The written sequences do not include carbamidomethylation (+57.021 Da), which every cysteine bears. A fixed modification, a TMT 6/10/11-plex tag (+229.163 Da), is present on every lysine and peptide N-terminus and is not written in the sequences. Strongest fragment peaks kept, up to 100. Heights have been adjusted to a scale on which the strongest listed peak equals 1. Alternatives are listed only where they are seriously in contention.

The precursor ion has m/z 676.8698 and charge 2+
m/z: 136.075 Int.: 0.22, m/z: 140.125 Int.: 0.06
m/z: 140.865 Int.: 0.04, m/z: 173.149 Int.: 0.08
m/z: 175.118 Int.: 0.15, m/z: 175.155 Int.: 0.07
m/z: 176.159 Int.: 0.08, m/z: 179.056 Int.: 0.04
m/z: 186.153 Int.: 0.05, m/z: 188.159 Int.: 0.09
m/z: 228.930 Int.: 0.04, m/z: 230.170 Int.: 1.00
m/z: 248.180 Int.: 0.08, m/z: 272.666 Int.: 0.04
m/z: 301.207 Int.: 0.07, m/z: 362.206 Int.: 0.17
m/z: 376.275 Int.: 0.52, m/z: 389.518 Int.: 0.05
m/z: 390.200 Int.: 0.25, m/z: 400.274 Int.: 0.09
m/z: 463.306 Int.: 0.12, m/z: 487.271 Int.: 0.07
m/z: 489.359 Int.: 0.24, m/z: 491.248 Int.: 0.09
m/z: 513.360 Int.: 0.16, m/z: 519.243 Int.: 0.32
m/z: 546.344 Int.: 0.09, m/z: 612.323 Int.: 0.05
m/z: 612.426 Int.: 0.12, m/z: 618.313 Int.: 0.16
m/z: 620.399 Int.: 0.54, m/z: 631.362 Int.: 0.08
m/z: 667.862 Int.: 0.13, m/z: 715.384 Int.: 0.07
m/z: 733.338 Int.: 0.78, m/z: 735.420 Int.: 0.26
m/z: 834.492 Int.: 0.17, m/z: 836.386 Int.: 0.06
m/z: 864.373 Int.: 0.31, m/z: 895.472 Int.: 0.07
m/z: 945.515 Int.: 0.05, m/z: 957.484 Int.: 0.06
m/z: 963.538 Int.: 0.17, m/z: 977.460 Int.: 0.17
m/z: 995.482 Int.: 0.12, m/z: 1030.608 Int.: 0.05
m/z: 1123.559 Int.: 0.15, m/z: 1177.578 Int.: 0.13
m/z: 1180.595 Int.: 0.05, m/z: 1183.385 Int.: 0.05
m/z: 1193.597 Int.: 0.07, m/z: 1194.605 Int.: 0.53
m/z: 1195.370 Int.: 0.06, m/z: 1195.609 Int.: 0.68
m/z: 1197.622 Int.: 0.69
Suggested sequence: CEVDMLK
P(correct): 99%
Error: +0.4 ppm
Bonds covered: 6 of 6
Protein match: Annexin A2 (ANXA2, P17785)
Fragment annotation: 230.170 is cleaved tag, 362.206 is a1, 376.275 is y1, 390.200 is b1, 489.359 is y2, 491.248 is a2, 519.243 is b2, 618.313 is b3, 620.399 is y3, 667.862 is prec-18^2, 733.338 is b4, 735.420 is y4, 834.492 is y5, 836.386 is a5, 864.373 is b5, 963.538 is y6, 977.460 is b6

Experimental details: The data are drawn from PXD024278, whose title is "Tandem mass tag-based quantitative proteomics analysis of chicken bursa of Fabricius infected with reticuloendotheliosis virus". The sample was obtained from Gallus gallus. Bursa ground in liquid nitrogen, TCA/acetone precipitation, SDS lysis, trypsin digestion, TMT labelling and pooling, high-pH reversed-phase fractionation into 6 fractions; nanoLC (EASY-nLC 1000) Q Exactive Plus DDA. Sample details: strain: specific-pathogen-free chicken; material: bursa of Fabricius; fraction: 8. Cleaved with trypsin. The spectra come from Q Exactive Plus, and fragmentation was by HCD.